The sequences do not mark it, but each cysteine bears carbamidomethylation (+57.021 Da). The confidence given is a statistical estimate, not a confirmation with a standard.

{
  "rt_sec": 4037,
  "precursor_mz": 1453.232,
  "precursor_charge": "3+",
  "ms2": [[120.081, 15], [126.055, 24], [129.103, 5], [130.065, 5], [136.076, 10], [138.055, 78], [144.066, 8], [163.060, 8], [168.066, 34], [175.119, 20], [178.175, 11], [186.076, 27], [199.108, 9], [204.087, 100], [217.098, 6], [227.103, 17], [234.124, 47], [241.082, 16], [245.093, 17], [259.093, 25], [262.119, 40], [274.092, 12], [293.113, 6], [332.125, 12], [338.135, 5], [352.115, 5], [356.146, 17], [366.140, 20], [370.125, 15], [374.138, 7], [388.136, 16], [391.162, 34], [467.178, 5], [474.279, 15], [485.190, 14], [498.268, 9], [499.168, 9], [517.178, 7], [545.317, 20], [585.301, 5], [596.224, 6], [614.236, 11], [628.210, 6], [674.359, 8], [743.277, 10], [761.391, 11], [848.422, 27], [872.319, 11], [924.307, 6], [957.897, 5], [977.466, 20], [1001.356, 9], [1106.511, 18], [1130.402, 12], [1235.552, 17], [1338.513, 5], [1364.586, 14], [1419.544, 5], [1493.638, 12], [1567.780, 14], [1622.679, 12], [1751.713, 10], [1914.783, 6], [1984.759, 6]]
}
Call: NFEPEEEEEEEEYEEEDEEYEEEEEEESSEAGNKR (probable)
Chemical formula: C177H249N41O88 | Calculated monoisotopic mass: 4356.6270 Da | Cleavages seen: 17 of 34 | Protein: [F-actin]-monooxygenase MICAL3 (Mical3, Q8CJ19) | Taxon: Mus musculus | Precursor neutral mass: 4356.674 Da
Labelled peaks: 120.081 = immonium F, 136.076 = immonium Y, 175.119 = y1, 234.124 = a2, 245.093 = b2-NH3, 262.119 = b2, 338.135 = int. EPE-H2O, 356.146 = int. EPE, 370.125 = int. EEE-H2O, 374.138 = b3-NH3, 388.136 = int. EEE, 391.162 = b3, 474.279 = y4, 485.190 = int. EPEE, 517.178 = int. EEEE, 545.317 = y5, 614.236 = int. PEEEE, 674.359 = y6, 743.277 = int. PEEEEE, 761.391 = y7, 848.422 = y8, 957.897 = y16^2+, 977.466 = y9, 1106.511 = y10, 1235.552 = y11, 1364.586 = y12, 1419.544 = y23^2+, 1493.638 = y13, 1622.679 = y14, 1751.713 = y15, 1914.783 = y16

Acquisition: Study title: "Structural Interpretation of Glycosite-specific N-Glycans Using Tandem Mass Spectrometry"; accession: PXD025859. The digesting enzyme was trypsin. The fragmentation method was HCD, and the measurements were made on Orbitrap Fusion Lumos.